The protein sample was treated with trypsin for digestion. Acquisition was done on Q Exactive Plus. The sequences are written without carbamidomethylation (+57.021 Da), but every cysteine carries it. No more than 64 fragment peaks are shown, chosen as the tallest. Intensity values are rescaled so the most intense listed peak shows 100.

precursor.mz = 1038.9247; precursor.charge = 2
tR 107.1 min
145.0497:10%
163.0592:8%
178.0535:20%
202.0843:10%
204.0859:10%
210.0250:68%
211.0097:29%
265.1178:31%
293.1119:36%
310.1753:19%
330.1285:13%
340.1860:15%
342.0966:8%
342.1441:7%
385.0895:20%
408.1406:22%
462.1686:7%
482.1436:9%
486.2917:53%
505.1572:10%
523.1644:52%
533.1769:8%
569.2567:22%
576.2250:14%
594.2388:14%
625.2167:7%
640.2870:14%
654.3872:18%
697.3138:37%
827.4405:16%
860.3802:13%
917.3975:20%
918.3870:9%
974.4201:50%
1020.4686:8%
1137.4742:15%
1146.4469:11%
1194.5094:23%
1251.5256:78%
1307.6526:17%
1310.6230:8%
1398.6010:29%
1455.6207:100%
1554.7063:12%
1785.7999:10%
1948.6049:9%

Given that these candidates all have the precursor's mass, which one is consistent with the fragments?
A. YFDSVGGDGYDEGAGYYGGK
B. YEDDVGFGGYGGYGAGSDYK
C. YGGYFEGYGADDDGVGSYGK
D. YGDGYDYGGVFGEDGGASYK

Option: B; peptide: YEDDVGFGGYGGYGAGSDYK. Matched b and y ions by option: 0 for A, 16 for B, 0 for C and 2 for D.

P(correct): 0.99
Peak annotations:
265.1178	a2
293.1119	b2
310.1753	y2
330.1285	internal DDV
408.1406	b3
505.1572	b4-H2O
523.1644	b4
569.2567	y5
640.2870	y6
697.3138	y7
860.3802	y8
917.3975	y9
974.4201	y10
1137.4742	y11
1194.5094	y12
1251.5256	y13
1398.6010	y14
1455.6207	y15
1554.7063	y16